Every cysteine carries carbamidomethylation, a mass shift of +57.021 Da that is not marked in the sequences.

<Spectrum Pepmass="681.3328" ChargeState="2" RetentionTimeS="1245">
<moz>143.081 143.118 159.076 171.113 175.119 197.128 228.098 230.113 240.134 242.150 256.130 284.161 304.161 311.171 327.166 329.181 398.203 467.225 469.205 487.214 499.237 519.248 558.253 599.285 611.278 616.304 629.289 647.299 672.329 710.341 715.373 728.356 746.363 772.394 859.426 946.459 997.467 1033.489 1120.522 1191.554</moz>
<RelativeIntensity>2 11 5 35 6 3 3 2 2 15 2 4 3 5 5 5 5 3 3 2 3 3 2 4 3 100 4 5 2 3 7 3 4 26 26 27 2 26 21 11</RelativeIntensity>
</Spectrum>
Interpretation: VAASSSSGVPSQER (confidence 99%)
Formula: C54H92N18O23
Calculated mass: 1360.6583 Da
Matched intensity: 91%
Bond coverage: 11 of 13
Source protein: peptidylprolyl isomerase (BN1205_033240, B9QGZ2)
Taxon: Toxoplasma gondii
Order taken from the database: V1-A2, S11-Q12
Peak labels: [(143.081, "int(AA)"), (143.118, "a2"), (159.076, "int(AS)"), (171.113, "b2"), (175.119, "y1"), (197.128, "int(VP)"), (230.113, "int(AAS)"), (242.150, "b3"), (284.161, "int(VPS)"), (304.161, "y2"), (311.171, "b4-H2O"), (329.181, "b4"), (398.203, "b5-H2O"), (519.248, "y4"), (616.304, "y5"), (629.289, "b8-H2O"), (647.299, "b8"), (672.329, "precursor-H2O 2+"), (715.373, "y6"), (728.356, "b9-H2O"), (746.363, "b9"), (772.394, "y7"), (859.426, "y8"), (946.459, "y9"), (1033.489, "y10"), (1120.522, "y11"), (1191.554, "y12")]

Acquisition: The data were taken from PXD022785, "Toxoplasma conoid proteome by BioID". Organism(s): Toxoplasma gondii RH. Conditions of this sample: strain: RH Δku80 TATi; material: tachyzoites; treatment: biotin; dose: 150 µM; time: 24 h; medium: ED1 medium in human foreskin fibroblasts; extract: streptavidin pulldown. Enzyme: trypsin. For these measurements the instrument was Q Exactive.